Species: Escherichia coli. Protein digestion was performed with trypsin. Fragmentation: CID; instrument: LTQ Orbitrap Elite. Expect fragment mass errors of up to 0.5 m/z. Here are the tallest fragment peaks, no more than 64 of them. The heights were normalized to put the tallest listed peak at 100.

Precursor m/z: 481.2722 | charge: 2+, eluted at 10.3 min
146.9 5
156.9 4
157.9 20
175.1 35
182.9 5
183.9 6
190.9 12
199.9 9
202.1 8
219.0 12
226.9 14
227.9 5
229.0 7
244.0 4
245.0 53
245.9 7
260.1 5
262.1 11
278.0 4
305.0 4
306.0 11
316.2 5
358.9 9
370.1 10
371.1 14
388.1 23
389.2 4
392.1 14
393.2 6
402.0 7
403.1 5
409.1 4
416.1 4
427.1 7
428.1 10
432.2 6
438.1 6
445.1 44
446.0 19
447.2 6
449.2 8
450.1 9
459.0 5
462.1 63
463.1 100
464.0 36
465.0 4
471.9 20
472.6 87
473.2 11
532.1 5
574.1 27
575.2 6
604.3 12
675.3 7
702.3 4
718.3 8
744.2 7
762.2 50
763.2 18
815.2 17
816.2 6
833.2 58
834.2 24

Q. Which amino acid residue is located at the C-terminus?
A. K, lysine.

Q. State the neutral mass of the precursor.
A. Neutral mass = 2 × (m/z − 1.00728) = 960.530 Da.

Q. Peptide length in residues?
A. The peptide has 9 residues.

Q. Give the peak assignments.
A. 146.9 [y1] | 260.1 [y2] | 388.1 [y3] | 675.3 [y6] | 762.2 [y7] | 833.2 [y8] | 199.9 [b2] | 459.0 [b5] | 574.1 [b6] | 702.3 [b7] | 815.2 [b8] | 370.1 [y3-H2O] | 371.1 [y3-NH3] | 744.2 [y7-H2O] | 182.9 [b2-NH3] | 389.2 [y3 13C] | 575.2 [b6 13C] | 763.2 [y7 13C] | 834.2 [y8 13C]

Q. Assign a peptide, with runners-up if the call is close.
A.
  KASATDQLK [0.99]

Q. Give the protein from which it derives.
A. ATP synthase subunit b (atpF, P0ABA2), residues 58 to 66.

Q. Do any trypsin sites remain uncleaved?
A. 1, C-terminal to K1.

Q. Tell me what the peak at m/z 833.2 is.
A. The peak at m/z 833.2 belongs to y8, i.e. the last 8 residues (ASATDQLK), charge 1+.